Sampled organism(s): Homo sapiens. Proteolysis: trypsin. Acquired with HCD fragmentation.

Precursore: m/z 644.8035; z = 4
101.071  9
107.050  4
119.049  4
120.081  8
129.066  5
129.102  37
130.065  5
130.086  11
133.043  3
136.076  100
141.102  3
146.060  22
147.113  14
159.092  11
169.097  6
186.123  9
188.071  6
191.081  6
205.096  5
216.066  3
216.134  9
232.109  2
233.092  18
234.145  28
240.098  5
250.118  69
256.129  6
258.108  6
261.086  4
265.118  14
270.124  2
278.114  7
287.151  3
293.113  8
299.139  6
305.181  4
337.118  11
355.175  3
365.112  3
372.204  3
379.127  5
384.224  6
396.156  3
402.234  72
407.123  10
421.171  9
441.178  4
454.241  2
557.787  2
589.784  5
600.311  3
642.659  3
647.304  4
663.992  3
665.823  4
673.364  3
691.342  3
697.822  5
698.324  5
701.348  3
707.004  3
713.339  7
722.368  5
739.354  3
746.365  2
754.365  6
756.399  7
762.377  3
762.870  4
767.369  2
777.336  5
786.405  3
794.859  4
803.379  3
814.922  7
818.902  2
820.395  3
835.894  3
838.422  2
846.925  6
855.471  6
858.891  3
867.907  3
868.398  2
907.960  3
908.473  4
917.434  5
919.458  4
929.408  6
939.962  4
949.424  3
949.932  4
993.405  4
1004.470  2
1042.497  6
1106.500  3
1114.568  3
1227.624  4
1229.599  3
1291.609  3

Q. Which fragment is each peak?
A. y1 +K 147.113; y2 +S 234.145; y3 +A 305.181; y4 +P 402.234; y6 +RD 673.364; y7 +M[Oxidation] 820.395; y8 +V 919.458; y10 2+ +C[Carbamidomethyl]V 589.784; y11 2+ +D 647.304; y12 2+ +T 697.822; y13 2+ +L 754.365; y15 2+ +GK 846.925; y16 2+ +W 939.962; b2 +NY 278.114; b3 +Y 441.178; y1-H2O 129.102; y1-NH3 130.086; y2-H2O 216.134; y4-H2O 384.224; y7-CH4SO 756.399; y7-NH3 803.379; y8-CH4SO 855.471; y10-CH4SO 1114.568; y10-CH4SO 2+ 557.787; y11-CH4SO 1229.599; y12-CH4SO 2+ 665.823; y13-CH4SO 2+ 722.368; y15-CH4SO 2+ 814.922; y15-NH3 2+ 838.422; y16-CH4SO 2+ 907.960; b2-NH3 261.086; a2 250.118; int PA-CO 141.102; int PA 169.097; int GK 186.123; int EQ-H2O 240.098; int PAS 256.129; int EQ 258.108; int YE-CO 265.118; int YE 293.113; int WGK 372.204; int YEQ 421.171; Q immonium 101.071; C(cam) immonium 133.043; Y immonium 136.076; W immonium 159.092; y12 2+ 13C 698.324

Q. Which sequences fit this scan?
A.
- NYYEQWGKLTDC[Carbamidomethyl]VVM[Oxidation]RDPASK (confidence 99%)

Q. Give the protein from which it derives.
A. Heterogeneous nuclear ribonucleoproteins A2/B1 (HNRNPA2B1, P22626), residues 39 to 59.